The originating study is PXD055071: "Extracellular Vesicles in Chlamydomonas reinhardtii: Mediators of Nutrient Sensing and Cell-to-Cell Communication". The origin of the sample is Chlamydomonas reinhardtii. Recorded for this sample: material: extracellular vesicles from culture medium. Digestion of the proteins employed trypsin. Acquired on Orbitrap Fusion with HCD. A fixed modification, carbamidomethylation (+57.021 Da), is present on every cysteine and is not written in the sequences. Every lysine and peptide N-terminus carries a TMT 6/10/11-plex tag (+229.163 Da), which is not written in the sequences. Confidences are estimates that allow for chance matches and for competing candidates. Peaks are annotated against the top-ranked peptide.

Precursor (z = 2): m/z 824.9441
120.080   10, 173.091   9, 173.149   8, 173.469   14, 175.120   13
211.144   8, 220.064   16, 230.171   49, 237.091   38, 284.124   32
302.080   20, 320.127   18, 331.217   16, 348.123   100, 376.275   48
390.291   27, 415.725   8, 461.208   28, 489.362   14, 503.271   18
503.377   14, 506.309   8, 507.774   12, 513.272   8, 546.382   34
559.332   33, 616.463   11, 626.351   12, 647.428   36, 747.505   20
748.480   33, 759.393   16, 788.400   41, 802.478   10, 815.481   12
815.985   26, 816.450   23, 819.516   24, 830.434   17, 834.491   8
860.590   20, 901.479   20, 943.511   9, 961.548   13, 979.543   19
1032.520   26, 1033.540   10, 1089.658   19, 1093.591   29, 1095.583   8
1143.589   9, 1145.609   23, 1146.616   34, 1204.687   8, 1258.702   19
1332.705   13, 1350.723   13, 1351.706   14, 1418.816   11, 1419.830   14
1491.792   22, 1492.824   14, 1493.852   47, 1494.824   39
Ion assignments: 175.120: y1 +R, 506.309: y4 +FLA, 961.548: y9, 1146.616: y11 +NA, 1332.705: y13 +AD, 503.271: b3 +SAD, 759.393: b6 +NAA, 830.434: b7 +A, 943.511: b8 +L, 1143.589: b10 +AE, 816.450: precursor-NH3++, 120.080: imm. F, 230.171: cleaved tag
Call: SADNAAALAEFLAR
Match confidence: strong
Other possibilities: nothing close
Modifications: only the fixed ones | Elemental formula: C69[13C]4H118N19[15N]O23 | Theoretical neutral mass: 1647.8783 Da | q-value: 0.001 | Source protein: cysteine-S-conjugate beta-lyase (CHLRE_16g669550v5, A0A2K3CUB3) | Location: 505-518 | Order not shown by the fragments: A2-D3, N4-A5, A9-E10, F11-A13